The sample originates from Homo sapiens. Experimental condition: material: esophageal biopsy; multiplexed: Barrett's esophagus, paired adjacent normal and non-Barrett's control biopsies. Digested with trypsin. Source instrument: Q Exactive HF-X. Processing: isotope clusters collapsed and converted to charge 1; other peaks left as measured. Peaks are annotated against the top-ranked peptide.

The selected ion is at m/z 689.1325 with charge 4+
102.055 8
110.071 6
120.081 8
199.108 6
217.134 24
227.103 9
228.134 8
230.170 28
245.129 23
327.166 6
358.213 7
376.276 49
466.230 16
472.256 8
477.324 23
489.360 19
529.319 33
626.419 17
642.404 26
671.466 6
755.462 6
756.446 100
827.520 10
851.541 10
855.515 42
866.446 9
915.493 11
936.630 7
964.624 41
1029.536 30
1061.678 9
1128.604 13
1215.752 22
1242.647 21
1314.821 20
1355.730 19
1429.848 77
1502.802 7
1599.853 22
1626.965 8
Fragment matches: 376.276 y1 | 489.360 y2 | 626.419 y3 | 755.462 y4 | 915.493 y5 | 1029.536 y6 | 1128.604 y7 | 1242.647 y8 | 1355.730 y9 | 1502.802 y10 | 1599.853 y11 | 529.319 b3 | 642.404 b4 | 756.446 b5 | 855.515 b6 | 827.520 a6 | 199.108 internal EP-CO | 217.134 internal PF-CO | 227.103 internal EP | 228.134 internal IN | 245.129 internal PF | 358.213 internal PFL | 472.256 internal PFLN | 102.055 immonium E | 110.071 immonium H | 120.081 immonium F | 230.170 whole tag
Plausible peptides:
  [+229.1629]-LGEINVIGEPFLNVNC[+57.0215]EHIK[+229.1629]	very high, 99%
PTMs: a TMT 6/10/11-plex tag on the N-terminus, carbamidomethylation on C16 and a TMT 6/10/11-plex tag on K20; Chemical formula: C118[13C]8H203N29[15N]2O35S; Matched intensity: 69%; Bond coverage: 15 of 19; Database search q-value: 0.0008; Observed mass: 2752.501 Da; Residues whose order the peaks leave open: L1-E3, I7-E9